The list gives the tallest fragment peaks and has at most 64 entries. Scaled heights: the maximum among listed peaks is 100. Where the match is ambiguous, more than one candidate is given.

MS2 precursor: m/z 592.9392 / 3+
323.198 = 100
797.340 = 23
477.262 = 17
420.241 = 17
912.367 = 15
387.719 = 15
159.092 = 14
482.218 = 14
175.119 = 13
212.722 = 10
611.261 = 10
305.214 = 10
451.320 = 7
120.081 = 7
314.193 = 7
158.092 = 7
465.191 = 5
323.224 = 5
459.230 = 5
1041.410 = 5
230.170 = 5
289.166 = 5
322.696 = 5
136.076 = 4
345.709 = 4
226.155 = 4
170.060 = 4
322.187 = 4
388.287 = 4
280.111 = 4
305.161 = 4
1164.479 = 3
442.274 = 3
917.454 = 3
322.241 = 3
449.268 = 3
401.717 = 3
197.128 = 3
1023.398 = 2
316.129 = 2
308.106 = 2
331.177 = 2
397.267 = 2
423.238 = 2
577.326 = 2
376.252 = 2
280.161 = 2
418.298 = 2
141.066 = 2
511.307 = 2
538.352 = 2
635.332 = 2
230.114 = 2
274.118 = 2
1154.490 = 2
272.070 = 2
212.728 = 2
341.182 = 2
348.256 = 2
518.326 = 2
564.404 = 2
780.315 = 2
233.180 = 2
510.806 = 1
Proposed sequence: [TMTpro]-NGM[Oxidation]IEDWEC[Carbamidomethyl]FR (99%)
PTMs: a TMTpro tag on the N-terminus, oxidation on M3 and carbamidomethylation on C9
Calculated monoisotopic mass: 1775.7932 Da
Error: +1.5 ppm
Intensity explained: 32%
Cleavages seen: 8 of 10
Protein match: Actin-like protein 6B (Actl6b, P86173)
Order taken from the database: N1-M3
Annotated peaks: 120.081 (imm F), 158.092 (y1-NH3), 159.092 (imm W), 175.119 (y1), 305.161 (y2-NH3), 305.214 (cleaved tag), 322.187 (y2), 465.191 (y3-NH3), 482.218 (y3), 611.261 (y4), 780.315 (y5-NH3), 797.340 (y5), 912.367 (y6), 1023.398 (y7-H2O), 1041.410 (y7), 1154.490 (y8)

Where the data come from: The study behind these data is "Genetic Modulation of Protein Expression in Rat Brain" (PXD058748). The sample comes from Rattus norvegicus. Sample details: material: whole brain. Enzyme used for proteolysis: trypsin. Acquisition details: instrument Orbitrap Fusion, fragmentation HCD.